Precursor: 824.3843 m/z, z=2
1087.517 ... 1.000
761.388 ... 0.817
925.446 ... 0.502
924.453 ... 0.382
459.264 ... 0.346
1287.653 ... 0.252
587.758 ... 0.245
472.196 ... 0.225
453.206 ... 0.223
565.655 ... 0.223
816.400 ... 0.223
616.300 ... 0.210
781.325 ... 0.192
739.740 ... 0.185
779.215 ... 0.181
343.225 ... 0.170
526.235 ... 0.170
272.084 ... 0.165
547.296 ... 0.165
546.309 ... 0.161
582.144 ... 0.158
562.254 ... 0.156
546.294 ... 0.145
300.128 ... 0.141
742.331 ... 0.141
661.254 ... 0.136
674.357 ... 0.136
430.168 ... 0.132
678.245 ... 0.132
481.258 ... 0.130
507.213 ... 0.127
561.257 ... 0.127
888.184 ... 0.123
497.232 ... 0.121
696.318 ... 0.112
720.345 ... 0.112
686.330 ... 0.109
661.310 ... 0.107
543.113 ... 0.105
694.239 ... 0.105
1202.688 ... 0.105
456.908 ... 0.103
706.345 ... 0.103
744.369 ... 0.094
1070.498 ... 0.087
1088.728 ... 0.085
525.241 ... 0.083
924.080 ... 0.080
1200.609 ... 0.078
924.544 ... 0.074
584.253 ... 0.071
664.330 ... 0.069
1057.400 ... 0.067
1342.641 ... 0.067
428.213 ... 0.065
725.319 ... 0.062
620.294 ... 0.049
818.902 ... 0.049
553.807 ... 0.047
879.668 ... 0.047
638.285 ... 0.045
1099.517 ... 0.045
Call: SDSASIYYSQSVQGR
Estimated probability: 0.99
Matched intensity: 36% | Order not fixed by the main ion series: S1-A4, V12-R15
Identified fragments:
1087.517 ... 1.000 <y9>
761.388 ... 0.817 <y7>
925.446 ... 0.502 <unknown>
924.453 ... 0.382 <y8>
459.264 ... 0.346 <y4>
1287.653 ... 0.252 <y11>
587.758 ... 0.245 <unknown>
472.196 ... 0.225 <unknown>
453.206 ... 0.223 <unknown>
565.655 ... 0.223 <unknown>
816.400 ... 0.223 <unknown>
616.300 ... 0.210 <unknown>
781.325 ... 0.192 <unknown>
739.740 ... 0.185 <unknown>
779.215 ... 0.181 <unknown>
343.225 ... 0.170 <unknown>
526.235 ... 0.170 <unknown>
272.084 ... 0.165 <b3-H2O>
547.296 ... 0.165 <unknown>
546.309 ... 0.161 <unknown>
582.144 ... 0.158 <unknown>
562.254 ... 0.156 <unknown>
546.294 ... 0.145 <y5>
300.128 ... 0.141 <unknown>
742.331 ... 0.141 <unknown>
661.254 ... 0.136 <unknown>
674.357 ... 0.136 <y6>
430.168 ... 0.132 <unknown>
678.245 ... 0.132 <unknown>
481.258 ... 0.130 <unknown>
507.213 ... 0.127 <unknown>
561.257 ... 0.127 <b6>
888.184 ... 0.123 <unknown>
497.232 ... 0.121 <unknown>
696.318 ... 0.112 <unknown>
720.345 ... 0.112 <unknown>
686.330 ... 0.109 <unknown>
661.310 ... 0.107 <unknown>
543.113 ... 0.105 <unknown>
694.239 ... 0.105 <unknown>
1202.688 ... 0.105 <unknown>
456.908 ... 0.103 <unknown>
706.345 ... 0.103 <unknown>
744.369 ... 0.094 <y7-NH3>
1070.498 ... 0.087 <y9-NH3>
1088.728 ... 0.085 <unknown>
525.241 ... 0.083 <unknown>
924.080 ... 0.080 <unknown>
1200.609 ... 0.078 <y10>
924.544 ... 0.074 <unknown>
584.253 ... 0.071 <unknown>
664.330 ... 0.069 <unknown>
1057.400 ... 0.067 <unknown>
1342.641 ... 0.067 <unknown>
428.213 ... 0.065 <unknown>
725.319 ... 0.062 <unknown>
620.294 ... 0.049 <unknown>
818.902 ... 0.049 <unknown>
553.807 ... 0.047 <unknown>
879.668 ... 0.047 <unknown>
638.285 ... 0.045 <unknown>
1099.517 ... 0.045 <unknown>

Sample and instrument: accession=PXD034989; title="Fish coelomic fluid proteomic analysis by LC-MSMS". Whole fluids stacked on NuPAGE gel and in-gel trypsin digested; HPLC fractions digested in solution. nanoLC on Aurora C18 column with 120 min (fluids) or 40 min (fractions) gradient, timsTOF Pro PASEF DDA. Enzymatic digestion was performed using trypsin. These spectra were measured on timsTOF Pro.